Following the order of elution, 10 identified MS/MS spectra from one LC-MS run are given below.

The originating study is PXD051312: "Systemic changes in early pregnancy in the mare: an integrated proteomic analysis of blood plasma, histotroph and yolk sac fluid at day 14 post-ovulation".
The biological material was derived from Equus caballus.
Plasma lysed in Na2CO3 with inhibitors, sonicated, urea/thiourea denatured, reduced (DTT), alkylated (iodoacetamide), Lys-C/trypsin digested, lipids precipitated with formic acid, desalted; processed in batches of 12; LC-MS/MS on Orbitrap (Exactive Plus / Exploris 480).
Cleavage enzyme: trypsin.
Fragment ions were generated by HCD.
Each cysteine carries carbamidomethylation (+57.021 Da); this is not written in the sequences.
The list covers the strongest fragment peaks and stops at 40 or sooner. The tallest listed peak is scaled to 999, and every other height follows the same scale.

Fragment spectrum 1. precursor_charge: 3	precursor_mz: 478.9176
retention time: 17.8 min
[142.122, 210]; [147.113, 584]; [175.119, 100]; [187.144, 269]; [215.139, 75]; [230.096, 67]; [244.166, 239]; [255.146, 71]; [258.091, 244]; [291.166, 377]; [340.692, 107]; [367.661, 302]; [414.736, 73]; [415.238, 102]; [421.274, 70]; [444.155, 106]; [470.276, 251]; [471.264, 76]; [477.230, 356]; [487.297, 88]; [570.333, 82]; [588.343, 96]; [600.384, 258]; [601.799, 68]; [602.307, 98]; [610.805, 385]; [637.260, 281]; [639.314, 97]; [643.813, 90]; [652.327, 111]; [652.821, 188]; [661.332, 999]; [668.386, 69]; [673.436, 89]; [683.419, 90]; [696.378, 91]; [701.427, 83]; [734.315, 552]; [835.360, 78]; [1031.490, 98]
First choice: ITTRKTPCGEGSK
P(correct): 99%
Close rivals: none in contention
Fragment annotation:
147.113: y1
187.144: a2
215.139: b2
230.096: internal PC-CO
258.091: internal PC
291.166: y3
367.661: y7^2+
444.155: internal PCGE
477.230: y5
487.297: internal TTRK
600.384: b5
601.799: y11-H2O^2+
610.805: y11^2+
637.260: y6
652.327: y12-H2O^2+
652.821: y12-NH3^2+
661.332: y12^2+
673.436: a6
683.419: b6-H2O
701.427: b6
734.315: y7
835.360: y8

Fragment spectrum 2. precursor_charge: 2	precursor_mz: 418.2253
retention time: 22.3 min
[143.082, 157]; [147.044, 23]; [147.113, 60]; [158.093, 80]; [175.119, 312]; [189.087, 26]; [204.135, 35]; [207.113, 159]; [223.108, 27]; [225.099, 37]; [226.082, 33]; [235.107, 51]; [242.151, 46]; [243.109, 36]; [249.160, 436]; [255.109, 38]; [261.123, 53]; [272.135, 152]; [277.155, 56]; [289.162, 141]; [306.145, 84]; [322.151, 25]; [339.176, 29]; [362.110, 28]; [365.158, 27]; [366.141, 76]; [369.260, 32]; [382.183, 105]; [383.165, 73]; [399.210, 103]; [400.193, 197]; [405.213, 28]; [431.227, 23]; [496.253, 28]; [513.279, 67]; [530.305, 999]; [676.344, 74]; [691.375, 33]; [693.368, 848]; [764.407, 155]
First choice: AAYIQNR
P(correct): 99%
Close rivals: none in contention
Fragment annotation:
143.082: b2
158.093: y1-NH3
175.119: y1
207.113: internal AY-CO
235.107: internal AY
242.151: internal IQ
243.109: internal QN
249.160: internal YI-CO
272.135: y2-NH3
277.155: internal YI
289.162: y2
306.145: b3
399.210: y3-H2O
400.193: y3-NH3
405.213: internal YIQ
513.279: y4-NH3
530.305: y4
676.344: y5-NH3
693.368: y5
764.407: y6

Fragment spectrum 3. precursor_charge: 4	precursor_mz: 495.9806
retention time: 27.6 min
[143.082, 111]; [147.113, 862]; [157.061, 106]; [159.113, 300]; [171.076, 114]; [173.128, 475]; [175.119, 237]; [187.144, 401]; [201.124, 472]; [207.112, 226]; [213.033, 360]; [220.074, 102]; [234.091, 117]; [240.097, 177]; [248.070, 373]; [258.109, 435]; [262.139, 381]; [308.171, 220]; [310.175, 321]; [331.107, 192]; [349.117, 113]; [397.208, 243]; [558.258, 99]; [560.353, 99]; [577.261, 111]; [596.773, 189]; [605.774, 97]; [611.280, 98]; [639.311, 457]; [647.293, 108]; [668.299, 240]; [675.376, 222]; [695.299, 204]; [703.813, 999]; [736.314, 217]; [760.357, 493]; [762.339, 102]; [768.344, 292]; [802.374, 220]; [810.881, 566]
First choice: ISCTIANRCHEGGQSYK
P(correct): 99%
Close rivals: none in contention
Fragment annotation:
147.113: y1
173.128: a2
201.124: b2
220.074: internal SC-CO
248.070: internal SC
310.175: y2
331.107: internal SCT-H2O
349.117: internal SCT
397.208: y3
611.280: y10^2+
639.311: y6
668.299: y11^2+
695.299: y12-NH3^2+
703.813: y12^2+
760.357: b7
768.344: y7
802.374: y14-NH3^2+
810.881: y14^2+

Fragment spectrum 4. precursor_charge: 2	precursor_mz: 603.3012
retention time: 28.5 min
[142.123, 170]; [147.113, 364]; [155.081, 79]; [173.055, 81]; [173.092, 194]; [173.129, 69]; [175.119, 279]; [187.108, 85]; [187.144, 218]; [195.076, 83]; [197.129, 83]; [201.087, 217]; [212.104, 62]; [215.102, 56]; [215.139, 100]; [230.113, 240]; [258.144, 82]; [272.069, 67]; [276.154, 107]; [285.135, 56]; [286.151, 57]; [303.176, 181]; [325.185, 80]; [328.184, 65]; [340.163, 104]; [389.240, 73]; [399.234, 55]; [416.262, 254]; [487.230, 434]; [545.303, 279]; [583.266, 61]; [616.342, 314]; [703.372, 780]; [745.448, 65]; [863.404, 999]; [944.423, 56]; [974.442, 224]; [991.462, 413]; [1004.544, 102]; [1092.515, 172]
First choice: ITQCSAEIQR
P(correct): 99%
Close rivals: none in contention
Fragment annotation:
173.092: internal AE-CO
175.119: y1
187.144: a2
197.129: b2-H2O
201.087: internal AE
212.104: internal TQ-H2O
215.139: b2
230.113: internal TQ
286.151: y2-NH3
303.176: y2
325.185: b3-H2O
399.234: y3-NH3
416.262: y3
487.230: y8-H2O^2+
545.303: y4
616.342: y5
703.372: y6
863.404: y7
974.442: y8-NH3
991.462: y8
1092.515: y9

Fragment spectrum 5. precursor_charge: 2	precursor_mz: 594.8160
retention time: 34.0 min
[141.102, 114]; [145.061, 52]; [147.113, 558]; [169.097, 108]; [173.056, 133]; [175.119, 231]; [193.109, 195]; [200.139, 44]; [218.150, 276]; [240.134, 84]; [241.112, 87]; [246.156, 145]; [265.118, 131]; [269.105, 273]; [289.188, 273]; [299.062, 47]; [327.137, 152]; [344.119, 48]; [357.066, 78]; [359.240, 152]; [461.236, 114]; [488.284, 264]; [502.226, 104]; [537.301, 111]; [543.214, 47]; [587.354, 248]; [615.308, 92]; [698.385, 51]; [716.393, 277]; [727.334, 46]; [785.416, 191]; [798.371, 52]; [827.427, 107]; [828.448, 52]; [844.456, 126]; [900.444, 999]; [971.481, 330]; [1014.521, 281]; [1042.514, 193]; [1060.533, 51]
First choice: WSDIIGLDAAK
P(correct): 90%
Close rivals: none in contention
Fragment annotation:
147.113: y1
200.139: y2-H2O
218.150: y2
289.188: y3
502.226: b4
615.308: b5
785.416: b7
900.444: b8
971.481: b9
1014.521: a10
1042.514: b10

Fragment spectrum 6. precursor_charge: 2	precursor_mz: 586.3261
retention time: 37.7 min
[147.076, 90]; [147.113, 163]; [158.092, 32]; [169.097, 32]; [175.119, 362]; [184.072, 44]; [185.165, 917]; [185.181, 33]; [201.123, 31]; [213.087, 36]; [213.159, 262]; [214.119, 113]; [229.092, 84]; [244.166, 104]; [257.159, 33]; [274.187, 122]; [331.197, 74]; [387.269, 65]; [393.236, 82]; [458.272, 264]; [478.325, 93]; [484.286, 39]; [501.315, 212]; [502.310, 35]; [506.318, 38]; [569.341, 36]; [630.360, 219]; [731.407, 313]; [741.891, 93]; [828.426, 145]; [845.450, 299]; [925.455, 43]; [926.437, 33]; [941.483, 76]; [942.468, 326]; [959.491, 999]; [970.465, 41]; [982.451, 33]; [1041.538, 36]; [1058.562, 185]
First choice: IVNNTENLVR
P(correct): 99%
Close rivals: none in contention
Fragment annotation:
158.092: y1-NH3
175.119: y1
185.165: a2
213.159: b2
214.119: internal VN
229.092: internal NN
257.159: y2-NH3
274.187: y2
387.269: y3
484.286: y4-NH3
501.315: y4
630.360: y5
731.407: y6
828.426: y7-NH3
845.450: y7
941.483: y8-H2O
942.468: y8-NH3
959.491: y8
1041.538: y9-NH3
1058.562: y9

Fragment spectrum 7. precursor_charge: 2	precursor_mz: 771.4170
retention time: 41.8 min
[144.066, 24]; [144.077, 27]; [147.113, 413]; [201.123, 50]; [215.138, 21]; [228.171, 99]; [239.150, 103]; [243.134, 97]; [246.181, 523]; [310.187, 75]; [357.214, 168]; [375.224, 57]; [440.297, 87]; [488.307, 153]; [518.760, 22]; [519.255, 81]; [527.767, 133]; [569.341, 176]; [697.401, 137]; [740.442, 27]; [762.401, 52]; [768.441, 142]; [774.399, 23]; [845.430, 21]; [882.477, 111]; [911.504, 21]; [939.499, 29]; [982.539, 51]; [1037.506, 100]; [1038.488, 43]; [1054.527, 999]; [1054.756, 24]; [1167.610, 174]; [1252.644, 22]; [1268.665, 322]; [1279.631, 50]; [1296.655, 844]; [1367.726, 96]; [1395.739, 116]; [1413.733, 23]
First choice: VRALEQANGDLEVK
P(correct): 99%
Close rivals: none in contention
Fragment annotation:
147.113: y1
215.138: internal LE-CO
228.171: y2-H2O
239.150: b2-NH3
243.134: internal LE
246.181: y2
310.187: b3-NH3
357.214: y3-H2O
375.224: y3
440.297: b4
488.307: y4
518.760: b10-H2O^2+
519.255: b10-NH3^2+
527.767: b10^2+
569.341: b5
697.401: b6
740.442: a7
768.441: b7
774.399: y7
845.430: y8
882.477: b8
911.504: a9
939.499: b9
1037.506: b10-NH3
1054.527: b10
1167.610: b11
1268.665: a12
1279.631: b12-NH3
1296.655: b12

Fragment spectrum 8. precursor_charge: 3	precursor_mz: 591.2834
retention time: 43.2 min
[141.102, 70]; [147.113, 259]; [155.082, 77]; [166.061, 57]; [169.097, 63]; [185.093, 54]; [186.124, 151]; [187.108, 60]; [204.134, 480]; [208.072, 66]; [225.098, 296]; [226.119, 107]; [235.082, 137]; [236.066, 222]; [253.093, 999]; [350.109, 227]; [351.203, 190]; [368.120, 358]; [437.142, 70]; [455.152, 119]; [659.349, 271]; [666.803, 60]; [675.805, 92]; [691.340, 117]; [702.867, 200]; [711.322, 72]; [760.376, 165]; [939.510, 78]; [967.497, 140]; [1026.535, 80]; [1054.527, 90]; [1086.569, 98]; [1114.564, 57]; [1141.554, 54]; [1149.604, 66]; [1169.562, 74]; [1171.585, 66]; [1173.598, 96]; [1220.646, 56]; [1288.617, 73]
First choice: DHDSPAGSIREAGGAFGK
P(correct): 99%
Close rivals: none in contention
Fragment annotation:
141.102: internal PA-CO
147.113: y1
169.097: internal PA
185.093: internal SP
186.124: y2-H2O
187.108: y2-NH3
204.134: y2
225.098: a2
226.119: internal PAG
235.082: b2-H2O
253.093: b2
350.109: b3-H2O
351.203: y3
368.120: b3
437.142: b4-H2O
455.152: b4
659.349: y14^2+
666.803: b14-H2O^2+
675.805: b14^2+
702.867: y15^2+
711.322: b15^2+
760.376: y16^2+
1149.604: y12
1220.646: y13

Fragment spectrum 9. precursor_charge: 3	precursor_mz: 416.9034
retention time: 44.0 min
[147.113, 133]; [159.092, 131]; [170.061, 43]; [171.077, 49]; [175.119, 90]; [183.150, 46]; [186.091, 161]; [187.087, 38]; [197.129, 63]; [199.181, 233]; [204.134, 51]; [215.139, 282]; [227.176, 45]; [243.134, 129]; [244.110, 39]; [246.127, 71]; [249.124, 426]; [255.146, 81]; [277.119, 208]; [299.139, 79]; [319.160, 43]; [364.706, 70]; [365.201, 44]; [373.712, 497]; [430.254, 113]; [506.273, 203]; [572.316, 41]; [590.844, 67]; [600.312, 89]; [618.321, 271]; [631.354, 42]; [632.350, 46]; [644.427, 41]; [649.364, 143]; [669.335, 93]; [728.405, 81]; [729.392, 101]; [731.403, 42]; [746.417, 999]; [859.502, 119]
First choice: FEILPTRSGTK
P(correct): 99%
Close rivals: none in contention
Fragment annotation:
147.113: y1
199.181: internal IL-CO
215.139: internal EI-CO
227.176: internal IL
243.134: internal EI
249.124: a2
277.119: b2
364.706: y7-H2O^2+
365.201: y7-NH3^2+
373.712: y7^2+
430.254: y8^2+
600.312: internal PTRSGT
631.354: y6-H2O
649.364: y6
728.405: y7-H2O
729.392: y7-NH3
746.417: y7
859.502: y8

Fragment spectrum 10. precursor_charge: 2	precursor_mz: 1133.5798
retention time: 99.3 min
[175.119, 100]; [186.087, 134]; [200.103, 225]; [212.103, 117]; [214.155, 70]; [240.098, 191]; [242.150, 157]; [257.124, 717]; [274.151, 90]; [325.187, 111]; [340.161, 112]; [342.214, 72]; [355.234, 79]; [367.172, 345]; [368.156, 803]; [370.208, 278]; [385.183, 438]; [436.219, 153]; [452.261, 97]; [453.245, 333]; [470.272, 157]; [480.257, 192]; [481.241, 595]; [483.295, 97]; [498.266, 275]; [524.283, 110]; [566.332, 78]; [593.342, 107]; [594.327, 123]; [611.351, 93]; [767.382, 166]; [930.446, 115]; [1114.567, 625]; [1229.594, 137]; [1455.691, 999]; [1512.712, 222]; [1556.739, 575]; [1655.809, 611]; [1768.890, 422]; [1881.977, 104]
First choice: QGAQIIVTPEDALYGWTFTR
P(correct): 99%
Close rivals: none in contention
Fragment annotation:
175.119: y1
186.087: b2
200.103: internal AQ
214.155: internal QI-CO
240.098: b3-NH3
242.150: internal QI
257.124: b3
355.234: internal QII
367.172: b4-H2O
368.156: b4-NH3
370.208: internal GAQI
385.183: b4
470.272: a5
480.257: b5-H2O
481.241: b5-NH3
498.266: b5
524.283: y4
593.342: b6-H2O
594.327: b6-NH3
611.351: b6
767.382: y6
930.446: y7
1114.567: y9
1229.594: y10
1455.691: y12
1556.739: y13
1655.809: y14
1768.890: y15
1881.977: y16